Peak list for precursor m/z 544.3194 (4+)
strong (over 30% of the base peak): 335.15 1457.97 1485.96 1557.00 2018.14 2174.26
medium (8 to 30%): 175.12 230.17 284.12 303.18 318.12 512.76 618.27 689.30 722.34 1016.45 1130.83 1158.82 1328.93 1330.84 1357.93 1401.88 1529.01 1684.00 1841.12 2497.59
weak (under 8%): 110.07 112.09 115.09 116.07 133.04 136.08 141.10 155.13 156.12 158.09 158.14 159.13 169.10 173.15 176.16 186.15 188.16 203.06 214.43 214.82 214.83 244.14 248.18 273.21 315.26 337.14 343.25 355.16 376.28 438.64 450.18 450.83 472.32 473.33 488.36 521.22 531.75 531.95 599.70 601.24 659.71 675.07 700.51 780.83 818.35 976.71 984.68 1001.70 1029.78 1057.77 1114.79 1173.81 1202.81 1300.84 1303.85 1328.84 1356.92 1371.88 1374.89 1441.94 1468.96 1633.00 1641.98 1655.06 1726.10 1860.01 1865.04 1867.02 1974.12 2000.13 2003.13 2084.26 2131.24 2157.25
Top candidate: [+229.1629]-LK[+229.1629]K[+229.1629]TPTEAPADC[+57.0215]R
Match probability: 99%
Next best: -
PTMs: a TMT 6/10/11-plex tag on the N-terminus, a TMT 6/10/11-plex tag on K2, a TMT 6/10/11-plex tag on K3 and carbamidomethylation on C12
Mass error: -0.6 ppm
Share of listed intensity explained: 60%
Bond coverage: 11 of 12
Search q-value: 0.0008
Organism: Homo sapiens
Measured neutral mass: 2173.248 Da
Order not shown by the fragments: P5-T6
Labelled peaks: 175.12 is y1, 335.15 is y2, 450.18 is y3, 521.22 is y4, 618.27 is y5, 689.30 is y6, 818.35 is y7, 1016.45 is y9, 343.25 is b1, 700.51 is b2, 1057.77 is b3, 1158.82 is b4, 1356.92 is b6, 1485.96 is b7, 1557.00 is b8, 2000.13 is b12, 158.09 is y1-NH3, 318.12 is y2-NH3, 601.24 is y5-NH3, 315.26 is a1, 1029.78 is a3, 1130.83 is a4, 1328.93 is a6, 1457.97 is a7, 1529.01 is a8, 2174.26 is p, 141.10 is internal-AP-CO, 169.10 is internal-AP, 284.12 is internal-PAD, 355.16 is internal-APAD, 112.09 is Imm-R-NH3, 133.04 is Imm-C(cam), 230.17 is whole tag

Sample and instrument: Sample source (organism): Homo sapiens. Conditions of this sample: strain: iPSC line with NKX2-1 GFP and SFTPC tdTomato reporters; material: iPSC-derived alveolar epithelial type 2 cells; genotype: doxycycline-inducible KRAS G12D in AAVS1; extract: whole proteome; tmt mix: doxycycline vs vehicle. Protease for the digest: trypsin. Note that the instrument was Q Exactive HF-X. Note that fragments of known charge are reported as if singly charged.